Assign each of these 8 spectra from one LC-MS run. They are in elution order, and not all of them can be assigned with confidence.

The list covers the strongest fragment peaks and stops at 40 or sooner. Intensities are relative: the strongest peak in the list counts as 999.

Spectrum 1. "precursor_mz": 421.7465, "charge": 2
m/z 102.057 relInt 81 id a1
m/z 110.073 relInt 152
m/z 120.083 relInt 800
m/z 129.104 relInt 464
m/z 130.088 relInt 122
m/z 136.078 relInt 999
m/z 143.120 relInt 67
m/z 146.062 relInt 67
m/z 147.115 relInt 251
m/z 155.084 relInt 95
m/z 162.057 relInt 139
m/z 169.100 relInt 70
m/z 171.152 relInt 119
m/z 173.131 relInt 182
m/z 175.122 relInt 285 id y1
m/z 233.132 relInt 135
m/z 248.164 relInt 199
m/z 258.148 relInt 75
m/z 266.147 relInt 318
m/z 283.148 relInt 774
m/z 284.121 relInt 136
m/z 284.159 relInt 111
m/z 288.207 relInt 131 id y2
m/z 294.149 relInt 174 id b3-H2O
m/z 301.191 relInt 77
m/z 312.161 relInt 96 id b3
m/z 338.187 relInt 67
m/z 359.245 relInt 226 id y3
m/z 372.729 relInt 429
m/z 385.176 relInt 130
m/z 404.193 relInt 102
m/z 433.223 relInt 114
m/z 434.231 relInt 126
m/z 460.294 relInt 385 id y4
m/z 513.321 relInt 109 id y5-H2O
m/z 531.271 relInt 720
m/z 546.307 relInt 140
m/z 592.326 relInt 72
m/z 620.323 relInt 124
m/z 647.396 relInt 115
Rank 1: ET[-18.0106]VATAIR
Est. probability: 60%
Alternative assignments: E[-18.0106]TVATAIR (confidence 30%)

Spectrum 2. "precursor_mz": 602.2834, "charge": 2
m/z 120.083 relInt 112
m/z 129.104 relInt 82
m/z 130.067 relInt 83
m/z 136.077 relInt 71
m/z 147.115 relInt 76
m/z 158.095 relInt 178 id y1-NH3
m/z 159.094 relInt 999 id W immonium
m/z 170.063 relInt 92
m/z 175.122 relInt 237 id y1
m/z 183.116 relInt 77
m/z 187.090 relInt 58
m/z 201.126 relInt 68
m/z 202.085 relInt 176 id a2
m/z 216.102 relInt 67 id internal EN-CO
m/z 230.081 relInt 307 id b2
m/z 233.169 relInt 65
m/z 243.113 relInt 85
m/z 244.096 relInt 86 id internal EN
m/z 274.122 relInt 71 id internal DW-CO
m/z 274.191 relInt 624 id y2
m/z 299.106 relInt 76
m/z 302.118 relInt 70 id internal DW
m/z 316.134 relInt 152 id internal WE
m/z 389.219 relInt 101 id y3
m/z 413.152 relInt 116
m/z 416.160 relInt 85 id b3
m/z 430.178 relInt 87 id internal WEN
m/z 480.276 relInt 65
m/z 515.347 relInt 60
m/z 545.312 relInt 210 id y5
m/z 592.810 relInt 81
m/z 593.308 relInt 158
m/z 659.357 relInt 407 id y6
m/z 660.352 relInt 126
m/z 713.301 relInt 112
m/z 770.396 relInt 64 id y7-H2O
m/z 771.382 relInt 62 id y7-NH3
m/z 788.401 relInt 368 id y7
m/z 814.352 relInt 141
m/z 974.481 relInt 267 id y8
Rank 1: [+57.0215]-GDWENGVDVR
Est. probability: 70%

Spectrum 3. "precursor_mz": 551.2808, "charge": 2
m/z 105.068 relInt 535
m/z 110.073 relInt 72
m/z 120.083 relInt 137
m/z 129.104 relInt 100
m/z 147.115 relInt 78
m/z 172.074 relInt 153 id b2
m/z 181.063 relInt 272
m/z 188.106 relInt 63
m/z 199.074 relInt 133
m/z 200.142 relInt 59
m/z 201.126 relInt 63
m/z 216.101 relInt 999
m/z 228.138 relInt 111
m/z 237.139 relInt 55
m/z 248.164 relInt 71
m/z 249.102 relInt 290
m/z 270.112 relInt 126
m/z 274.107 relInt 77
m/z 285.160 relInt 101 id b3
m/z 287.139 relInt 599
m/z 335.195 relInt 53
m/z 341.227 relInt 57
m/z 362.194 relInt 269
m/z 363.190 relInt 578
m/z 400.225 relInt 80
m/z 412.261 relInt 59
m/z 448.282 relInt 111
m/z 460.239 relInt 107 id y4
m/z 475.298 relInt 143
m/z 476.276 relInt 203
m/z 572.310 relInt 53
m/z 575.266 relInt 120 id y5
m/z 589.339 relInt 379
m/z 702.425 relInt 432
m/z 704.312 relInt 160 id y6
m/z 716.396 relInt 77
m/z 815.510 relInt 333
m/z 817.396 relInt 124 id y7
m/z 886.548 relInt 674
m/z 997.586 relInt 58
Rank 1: GNILEN[+0.9840]GMPR
Est. probability: 85%

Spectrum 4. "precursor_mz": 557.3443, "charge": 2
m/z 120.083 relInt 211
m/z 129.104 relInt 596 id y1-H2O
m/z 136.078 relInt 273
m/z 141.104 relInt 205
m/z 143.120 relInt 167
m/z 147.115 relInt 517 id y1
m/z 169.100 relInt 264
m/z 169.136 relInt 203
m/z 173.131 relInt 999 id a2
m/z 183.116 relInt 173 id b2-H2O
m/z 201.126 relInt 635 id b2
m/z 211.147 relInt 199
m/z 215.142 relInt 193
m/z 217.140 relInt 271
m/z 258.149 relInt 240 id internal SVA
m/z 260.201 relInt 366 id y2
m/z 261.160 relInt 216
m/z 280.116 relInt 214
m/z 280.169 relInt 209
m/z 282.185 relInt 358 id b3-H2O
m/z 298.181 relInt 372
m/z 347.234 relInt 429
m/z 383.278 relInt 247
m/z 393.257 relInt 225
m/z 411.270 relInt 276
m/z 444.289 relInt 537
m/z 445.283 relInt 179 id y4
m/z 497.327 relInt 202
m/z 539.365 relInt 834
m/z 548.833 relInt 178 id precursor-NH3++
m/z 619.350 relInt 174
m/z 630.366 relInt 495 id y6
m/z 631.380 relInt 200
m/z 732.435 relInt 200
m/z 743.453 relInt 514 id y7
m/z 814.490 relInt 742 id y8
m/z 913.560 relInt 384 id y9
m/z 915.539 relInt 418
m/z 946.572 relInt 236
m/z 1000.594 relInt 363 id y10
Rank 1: ISVALNAGQIK
Est. probability: 99%

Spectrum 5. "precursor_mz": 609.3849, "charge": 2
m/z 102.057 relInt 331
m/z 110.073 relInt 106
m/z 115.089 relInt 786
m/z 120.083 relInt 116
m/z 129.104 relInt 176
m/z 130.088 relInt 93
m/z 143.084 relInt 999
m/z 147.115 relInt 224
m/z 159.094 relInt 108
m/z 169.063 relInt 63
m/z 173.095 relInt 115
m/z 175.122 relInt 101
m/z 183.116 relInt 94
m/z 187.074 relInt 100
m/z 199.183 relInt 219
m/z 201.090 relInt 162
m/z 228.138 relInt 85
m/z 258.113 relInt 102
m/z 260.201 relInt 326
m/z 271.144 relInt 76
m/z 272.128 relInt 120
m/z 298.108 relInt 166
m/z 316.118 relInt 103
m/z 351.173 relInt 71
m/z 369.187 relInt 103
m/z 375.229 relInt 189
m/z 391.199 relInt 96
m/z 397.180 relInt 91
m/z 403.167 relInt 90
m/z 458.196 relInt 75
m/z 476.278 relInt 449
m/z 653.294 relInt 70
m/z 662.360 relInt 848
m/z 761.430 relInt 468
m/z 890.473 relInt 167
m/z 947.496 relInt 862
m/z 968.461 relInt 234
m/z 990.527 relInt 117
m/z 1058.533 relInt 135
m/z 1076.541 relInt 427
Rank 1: unknown

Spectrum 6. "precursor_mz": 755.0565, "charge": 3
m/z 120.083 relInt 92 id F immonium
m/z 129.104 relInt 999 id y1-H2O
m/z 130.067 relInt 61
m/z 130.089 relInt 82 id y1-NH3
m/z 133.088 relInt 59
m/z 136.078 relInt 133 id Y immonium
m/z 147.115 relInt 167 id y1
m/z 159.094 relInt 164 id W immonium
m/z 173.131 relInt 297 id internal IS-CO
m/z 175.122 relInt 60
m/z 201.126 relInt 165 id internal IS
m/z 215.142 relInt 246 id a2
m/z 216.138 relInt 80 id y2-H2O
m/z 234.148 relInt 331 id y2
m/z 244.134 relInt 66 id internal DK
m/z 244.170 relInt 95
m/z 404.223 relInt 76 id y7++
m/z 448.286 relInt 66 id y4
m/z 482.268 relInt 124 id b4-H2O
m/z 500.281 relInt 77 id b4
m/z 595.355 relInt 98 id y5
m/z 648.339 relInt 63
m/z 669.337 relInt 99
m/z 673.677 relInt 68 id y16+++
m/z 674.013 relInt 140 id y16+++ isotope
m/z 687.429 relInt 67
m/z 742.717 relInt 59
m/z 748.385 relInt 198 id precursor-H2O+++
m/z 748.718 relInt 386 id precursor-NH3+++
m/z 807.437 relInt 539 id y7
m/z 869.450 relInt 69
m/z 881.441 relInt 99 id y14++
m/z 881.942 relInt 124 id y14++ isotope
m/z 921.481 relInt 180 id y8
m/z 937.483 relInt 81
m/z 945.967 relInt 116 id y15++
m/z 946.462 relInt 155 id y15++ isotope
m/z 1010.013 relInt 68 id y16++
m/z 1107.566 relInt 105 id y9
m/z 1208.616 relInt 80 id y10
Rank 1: ELKEFYDKTWNPDFTISK with an M+2 precursor
Est. probability: 99%

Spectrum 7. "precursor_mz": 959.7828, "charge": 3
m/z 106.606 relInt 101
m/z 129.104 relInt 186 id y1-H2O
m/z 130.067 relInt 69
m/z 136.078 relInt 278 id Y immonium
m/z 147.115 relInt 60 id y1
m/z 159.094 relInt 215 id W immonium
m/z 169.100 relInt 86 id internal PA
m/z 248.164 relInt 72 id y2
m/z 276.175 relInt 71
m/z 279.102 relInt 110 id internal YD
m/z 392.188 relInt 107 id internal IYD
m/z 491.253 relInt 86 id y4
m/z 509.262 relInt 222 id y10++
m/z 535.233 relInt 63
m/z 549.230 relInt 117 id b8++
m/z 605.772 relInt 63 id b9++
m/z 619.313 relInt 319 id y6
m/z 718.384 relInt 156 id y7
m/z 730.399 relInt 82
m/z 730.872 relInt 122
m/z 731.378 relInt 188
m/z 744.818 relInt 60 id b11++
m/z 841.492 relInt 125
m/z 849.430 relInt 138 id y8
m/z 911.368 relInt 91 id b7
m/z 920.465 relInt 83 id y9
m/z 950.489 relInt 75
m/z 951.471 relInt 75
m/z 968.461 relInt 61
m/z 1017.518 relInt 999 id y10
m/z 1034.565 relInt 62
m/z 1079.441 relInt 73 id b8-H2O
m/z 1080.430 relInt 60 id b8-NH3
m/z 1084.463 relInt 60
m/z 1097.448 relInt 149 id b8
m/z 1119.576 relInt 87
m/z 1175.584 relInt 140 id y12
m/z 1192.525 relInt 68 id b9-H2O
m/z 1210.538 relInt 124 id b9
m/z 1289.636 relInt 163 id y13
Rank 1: ENTKDC[+57.0215]YWIYDVNGTPAMVGANETK with an M+1 precursor
Est. probability: 98%

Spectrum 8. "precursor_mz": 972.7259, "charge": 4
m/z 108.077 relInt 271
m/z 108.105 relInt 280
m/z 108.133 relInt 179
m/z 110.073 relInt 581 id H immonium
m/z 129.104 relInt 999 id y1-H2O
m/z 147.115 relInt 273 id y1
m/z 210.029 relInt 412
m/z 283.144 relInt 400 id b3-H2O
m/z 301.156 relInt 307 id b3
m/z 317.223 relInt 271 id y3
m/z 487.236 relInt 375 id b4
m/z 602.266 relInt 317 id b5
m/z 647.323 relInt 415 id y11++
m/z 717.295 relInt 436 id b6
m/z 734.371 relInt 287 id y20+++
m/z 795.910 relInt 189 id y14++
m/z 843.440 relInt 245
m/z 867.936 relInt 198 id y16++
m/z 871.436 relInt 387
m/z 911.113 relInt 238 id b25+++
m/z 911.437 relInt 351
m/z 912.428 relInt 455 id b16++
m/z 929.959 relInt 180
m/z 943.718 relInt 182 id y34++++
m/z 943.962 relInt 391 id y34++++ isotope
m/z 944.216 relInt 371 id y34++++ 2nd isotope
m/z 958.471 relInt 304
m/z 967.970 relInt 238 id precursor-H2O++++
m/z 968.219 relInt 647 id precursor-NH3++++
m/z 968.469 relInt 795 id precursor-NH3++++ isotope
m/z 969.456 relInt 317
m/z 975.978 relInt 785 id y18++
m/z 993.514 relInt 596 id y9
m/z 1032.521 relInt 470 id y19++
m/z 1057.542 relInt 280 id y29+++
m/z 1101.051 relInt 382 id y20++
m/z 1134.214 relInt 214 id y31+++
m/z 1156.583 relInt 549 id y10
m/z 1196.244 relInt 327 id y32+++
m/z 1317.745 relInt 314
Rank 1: DGKWDDGQLTEDNVLHISEGSPSLHYGQQSFEGLK with an M+1 precursor
Est. probability: 85%

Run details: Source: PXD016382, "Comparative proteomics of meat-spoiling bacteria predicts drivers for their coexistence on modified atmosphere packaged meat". The digestion used trypsin. Acquired on Q Exactive HF-X with HCD.